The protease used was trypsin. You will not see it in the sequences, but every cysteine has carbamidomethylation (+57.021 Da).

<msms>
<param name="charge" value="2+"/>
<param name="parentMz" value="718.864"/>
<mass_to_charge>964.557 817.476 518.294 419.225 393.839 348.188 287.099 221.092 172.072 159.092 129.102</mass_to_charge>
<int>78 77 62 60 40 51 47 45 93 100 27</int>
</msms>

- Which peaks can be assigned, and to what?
  348.188 y3
419.225 y4
518.294 y5
817.476 y8
172.072 b2
287.099 b3
129.102 y1-H2O
159.092 immonium W

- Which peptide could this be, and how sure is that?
  NGDWFSIVVASNK (99%)